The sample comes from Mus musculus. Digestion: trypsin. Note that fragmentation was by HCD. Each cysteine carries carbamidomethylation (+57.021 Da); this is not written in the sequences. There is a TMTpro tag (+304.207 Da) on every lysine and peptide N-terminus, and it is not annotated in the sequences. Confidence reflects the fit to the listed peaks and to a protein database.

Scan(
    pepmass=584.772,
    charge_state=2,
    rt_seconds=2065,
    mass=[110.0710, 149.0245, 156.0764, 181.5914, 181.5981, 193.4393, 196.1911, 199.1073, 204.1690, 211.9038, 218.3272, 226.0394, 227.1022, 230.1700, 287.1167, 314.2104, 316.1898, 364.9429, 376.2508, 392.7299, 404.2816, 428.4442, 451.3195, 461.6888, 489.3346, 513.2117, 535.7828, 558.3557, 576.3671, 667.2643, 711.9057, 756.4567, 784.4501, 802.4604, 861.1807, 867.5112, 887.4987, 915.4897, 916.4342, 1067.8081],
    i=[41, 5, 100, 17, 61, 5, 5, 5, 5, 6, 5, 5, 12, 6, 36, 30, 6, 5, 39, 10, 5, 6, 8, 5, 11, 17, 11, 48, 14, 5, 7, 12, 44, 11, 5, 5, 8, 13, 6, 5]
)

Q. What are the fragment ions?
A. y1 at 156.08, y2 at 287.12, y4 at 513.21, b1 at 376.25, b2 at 489.33, b3-H3PO4 at 558.36, b5-H3PO4 at 784.45, b6-H3PO4 at 915.49, precursor-H3PO4(2+) at 535.78, internal-PE-CO at 199.11, internal-PE at 227.10, imm H at 110.07

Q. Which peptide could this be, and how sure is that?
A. ALS[Phospho]PEMH
Confidence: 99%

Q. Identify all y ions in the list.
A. y1, y2 and y4.

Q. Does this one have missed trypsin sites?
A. No site was missed.

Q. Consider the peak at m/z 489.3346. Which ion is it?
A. That's b2 at m/z 489.3346, in other words the first 2 residues (AL), charge 1+.